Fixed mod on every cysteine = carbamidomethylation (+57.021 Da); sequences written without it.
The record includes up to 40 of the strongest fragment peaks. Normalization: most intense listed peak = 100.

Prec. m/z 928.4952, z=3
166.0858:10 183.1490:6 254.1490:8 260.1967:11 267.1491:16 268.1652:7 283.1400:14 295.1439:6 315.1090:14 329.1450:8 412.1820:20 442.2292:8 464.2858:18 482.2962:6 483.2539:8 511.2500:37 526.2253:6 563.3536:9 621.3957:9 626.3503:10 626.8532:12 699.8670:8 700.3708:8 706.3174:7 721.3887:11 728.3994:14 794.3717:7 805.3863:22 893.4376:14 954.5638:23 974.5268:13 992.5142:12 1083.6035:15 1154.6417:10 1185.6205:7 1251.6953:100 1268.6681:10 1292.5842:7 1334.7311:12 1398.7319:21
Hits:
1. FFPGQEVPIGLTVM[Oxidation]PAEGYLYVVLK, good
Modified residues: oxidation on M14; Calculated monoisotopic mass: 2782.4656 Da; Matched intensity: 70%; Residues whose order the peaks leave open: P3-E6, P8-L11, T12-V13, G18-L20, Y21-V23, L24-K25
Peak identities: 260.1967 y2; 267.1491 a2; 268.1652 internal-PIG; 283.1400 internal-PGQ; 295.1439 b2; 412.1820 internal-PGQE; 482.2962 internal-PIGLT; 511.2500 internal-PGQEV; 621.3957 y5; 626.3503 y11++; 626.8532 y11++ isotope; 699.8670 y12++; 700.3708 y12++ isotope; 706.3174 b6; 805.3863 b7; 954.5638 y8; 1083.6035 y9; 1154.6417 y10; 1185.6205 b11; 1251.6953 y11; 1268.6681 b12-H2O; 1334.7311 y12-CH4SO; 1398.7319 y12

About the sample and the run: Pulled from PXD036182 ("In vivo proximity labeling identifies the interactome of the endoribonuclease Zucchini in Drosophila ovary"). Source species: Drosophila melanogaster. The sample: material: ovary; extract: streptavidin-enriched biotinylated peptides. The protein sample was treated with trypsin for digestion. MS instrument: Orbitrap Eclipse | fragmentation: HCD.